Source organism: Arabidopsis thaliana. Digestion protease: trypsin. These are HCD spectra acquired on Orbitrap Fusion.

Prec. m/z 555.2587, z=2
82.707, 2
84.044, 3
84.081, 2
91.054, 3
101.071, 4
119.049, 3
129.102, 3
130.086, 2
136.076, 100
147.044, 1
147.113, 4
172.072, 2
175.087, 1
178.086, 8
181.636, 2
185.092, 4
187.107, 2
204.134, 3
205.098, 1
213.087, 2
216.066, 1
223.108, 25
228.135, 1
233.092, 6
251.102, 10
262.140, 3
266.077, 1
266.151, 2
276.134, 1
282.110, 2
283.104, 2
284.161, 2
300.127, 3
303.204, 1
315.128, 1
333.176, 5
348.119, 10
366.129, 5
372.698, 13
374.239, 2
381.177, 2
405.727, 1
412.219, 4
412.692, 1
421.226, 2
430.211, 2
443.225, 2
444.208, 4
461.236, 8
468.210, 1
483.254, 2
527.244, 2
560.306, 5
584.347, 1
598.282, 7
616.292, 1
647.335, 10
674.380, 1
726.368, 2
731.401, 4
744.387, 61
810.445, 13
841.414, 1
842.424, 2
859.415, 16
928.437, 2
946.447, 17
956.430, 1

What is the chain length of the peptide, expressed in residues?
Its length is 10 residues.

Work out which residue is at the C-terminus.
That is lysine (K).

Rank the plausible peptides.
1. YSDPSVQADK - 99%

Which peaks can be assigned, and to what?
imm. Q-NH3 84.044 | imm. K-NH3 84.081 | imm. Q 101.071 | y1-H2O 129.102 | y1-NH3 130.086 | imm. Y 136.076 | y1 147.113 | internal PS 185.092 | internal SV 187.107 | internal DP 213.087 | a2 223.108 | internal VQ 228.135 | b2-H2O 233.092 | b2 251.102 | y2 262.140 | internal PSV-H2O 266.151 | internal PSV 284.161 | internal QAD 315.128 | y3 333.176 | b3-H2O 348.119 | b3 366.129 | y7²⁺ 372.698 | internal PSVQ 412.219 | y8²⁺ 430.211 | y4-H2O 443.225 | y4-NH3 444.208 | y4 461.236 | internal PSVQA 483.254 | y5 560.306 | internal PSVQAD 598.282 | y6 647.335 | y7 744.387 | y8 859.415 | y9-H2O 928.437 | y9 946.447

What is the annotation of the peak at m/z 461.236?
Identity of m/z 461.236: y4 - the last 4 residues (QADK), charge 1+.

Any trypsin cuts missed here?
No site was missed.

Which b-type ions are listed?
b2 and b3.